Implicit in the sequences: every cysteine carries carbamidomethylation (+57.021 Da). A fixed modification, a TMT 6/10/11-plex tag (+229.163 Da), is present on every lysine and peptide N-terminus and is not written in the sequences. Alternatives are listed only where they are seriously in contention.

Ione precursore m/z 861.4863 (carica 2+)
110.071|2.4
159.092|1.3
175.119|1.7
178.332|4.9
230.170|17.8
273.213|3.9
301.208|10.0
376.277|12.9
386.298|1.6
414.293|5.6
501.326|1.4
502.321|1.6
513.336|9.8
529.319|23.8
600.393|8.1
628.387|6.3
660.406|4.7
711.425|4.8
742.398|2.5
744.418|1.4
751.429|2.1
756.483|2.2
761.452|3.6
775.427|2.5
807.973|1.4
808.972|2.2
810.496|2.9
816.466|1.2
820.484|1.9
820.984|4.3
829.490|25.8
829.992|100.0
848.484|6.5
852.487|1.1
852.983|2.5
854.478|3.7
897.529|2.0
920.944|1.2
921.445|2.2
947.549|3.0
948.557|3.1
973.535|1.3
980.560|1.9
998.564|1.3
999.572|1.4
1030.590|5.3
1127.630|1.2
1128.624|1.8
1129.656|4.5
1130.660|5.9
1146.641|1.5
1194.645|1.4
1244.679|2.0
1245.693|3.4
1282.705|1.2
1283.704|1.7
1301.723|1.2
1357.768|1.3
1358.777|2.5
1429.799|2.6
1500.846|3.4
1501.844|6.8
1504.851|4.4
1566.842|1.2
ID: ALDVM(ox)VSTFHK
Probability: 99%
Close rivals: n/a
Elemental formula: C72[13C]8H130N16[15N]2O21S; Error: -0.4 ppm; Explained intensity: 52%; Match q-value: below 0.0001; Order not fixed by the main ion series: none
Fragment assignments: 110.071: immonium H, 230.170: tag ion, 273.213: a1, 301.208: b1, 376.277: y1, 386.298: a2, 414.293: b2, 501.326: a3, 513.336: y2, 529.319: b3, 600.393: a4, 628.387: b4, 660.406: y3, 711.425: b5-CH4SO, 761.452: y4, 775.427: b5, 810.496: b6-CH4SO, 829.490: parent-CH4SO²⁺, 848.484: y5, 852.487: parent-H2O²⁺, 852.983: parent-NH3²⁺, 897.529: b7-CH4SO, 947.549: y6, 948.557: y6 isotope, 1030.590: y7-CH4SO, 1129.656: y8-CH4SO, 1130.660: y8-CH4SO isotope, 1244.679: y9-CH4SO, 1282.705: b10-CH4SO, 1283.704: b10-CH4SO isotope, 1357.768: y10-CH4SO

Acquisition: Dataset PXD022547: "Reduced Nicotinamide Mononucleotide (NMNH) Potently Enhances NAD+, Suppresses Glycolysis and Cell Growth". The sample analysed here came from Homo sapiens. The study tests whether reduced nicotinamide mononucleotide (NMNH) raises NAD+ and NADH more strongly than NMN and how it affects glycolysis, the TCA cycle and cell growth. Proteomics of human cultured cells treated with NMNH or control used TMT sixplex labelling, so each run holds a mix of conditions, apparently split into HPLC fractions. Sample details: material: cultured cells. The digestion used trypsin. Peptides were fragmented with HCD and the spectra were recorded on Orbitrap Fusion Lumos.